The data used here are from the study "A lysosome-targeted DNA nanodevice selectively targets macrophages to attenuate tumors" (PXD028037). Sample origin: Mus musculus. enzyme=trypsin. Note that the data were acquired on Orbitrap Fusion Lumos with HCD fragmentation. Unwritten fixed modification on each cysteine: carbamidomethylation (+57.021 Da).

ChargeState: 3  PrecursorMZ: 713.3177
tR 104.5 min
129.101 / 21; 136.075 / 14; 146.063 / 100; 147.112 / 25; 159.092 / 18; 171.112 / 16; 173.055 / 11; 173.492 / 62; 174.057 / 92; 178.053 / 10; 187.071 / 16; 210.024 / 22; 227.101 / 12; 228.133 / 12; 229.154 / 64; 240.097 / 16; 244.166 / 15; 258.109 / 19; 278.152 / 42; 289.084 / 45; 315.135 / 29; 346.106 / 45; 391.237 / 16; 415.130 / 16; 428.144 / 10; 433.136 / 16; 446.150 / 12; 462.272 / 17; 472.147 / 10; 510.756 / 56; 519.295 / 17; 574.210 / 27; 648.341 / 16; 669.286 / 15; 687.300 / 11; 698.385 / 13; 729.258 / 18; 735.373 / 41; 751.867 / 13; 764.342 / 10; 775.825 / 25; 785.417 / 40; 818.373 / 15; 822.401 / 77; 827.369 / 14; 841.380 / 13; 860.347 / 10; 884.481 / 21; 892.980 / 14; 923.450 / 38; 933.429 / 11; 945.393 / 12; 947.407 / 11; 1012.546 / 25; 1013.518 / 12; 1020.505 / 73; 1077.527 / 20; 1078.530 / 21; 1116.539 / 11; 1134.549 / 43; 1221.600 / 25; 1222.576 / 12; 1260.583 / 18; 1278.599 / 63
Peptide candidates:
- [Acetyl]-MDGSGEQLGSGGPTSSEQIMK (0.99)
PTMs: acetylation on the N-terminus
Theoretical neutral mass: 2136.9303 Da
Intensity explained: 63%
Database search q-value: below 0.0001
Neutral mass: 2136.931 Da
Residues whose order the peaks leave open: G5-L8, G9-S10
Fragment matches:
129.101 / 21 y1-H2O; 136.075 / 14 unassigned; 146.063 / 100 a1; 147.112 / 25 y1; 159.092 / 18 unassigned; 171.112 / 16 int. LG; 173.055 / 11 int. DG; 173.492 / 62 unassigned; 174.057 / 92 b1; 178.053 / 10 unassigned; 187.071 / 16 int. GE; 210.024 / 22 unassigned; 227.101 / 12 unassigned; 228.133 / 12 unassigned; 229.154 / 64 unassigned; 240.097 / 16 int. EQ-H2O; 244.166 / 15 unassigned; 258.109 / 19 int. EQ; 278.152 / 42 y2; 289.084 / 45 b2; 315.135 / 29 unassigned; 346.106 / 45 b3; 391.237 / 16 y3; 415.130 / 16 b4-H2O; 428.144 / 10 unassigned; 433.136 / 16 b4; 446.150 / 12 unassigned; 462.272 / 17 unassigned; 472.147 / 10 b5-H2O; 510.756 / 56 y9^2; 519.295 / 17 y4; 574.210 / 27 unassigned; 648.341 / 16 y5; 669.286 / 15 unassigned; 687.300 / 11 unassigned; 698.385 / 13 unassigned; 729.258 / 18 b7-H2O; 735.373 / 41 y6; 751.867 / 13 y15-NH3^2; 764.342 / 10 unassigned; 775.825 / 25 unassigned; 785.417 / 40 unassigned; 818.373 / 15 unassigned; 822.401 / 77 y7; 827.369 / 14 unassigned; 841.380 / 13 unassigned; 860.347 / 10 b8; 884.481 / 21 unassigned; 892.980 / 14 unassigned; 923.450 / 38 y8; 933.429 / 11 unassigned; 945.393 / 12 unassigned; 947.407 / 11 unassigned; 1012.546 / 25 unassigned; 1013.518 / 12 unassigned; 1020.505 / 73 y9; 1077.527 / 20 y10; 1078.530 / 21 y10 M+1; 1116.539 / 11 y11-H2O; 1134.549 / 43 y11; 1221.600 / 25 unassigned; 1222.576 / 12 unassigned; 1260.583 / 18 y13-H2O; 1278.599 / 63 y13
Likely co-fragmented peptide: GAWVQVSPSPELR, 2+, precursor 713.38. Ions: y6 698.385, y7 785.417, y8 884.481, y9 1012.546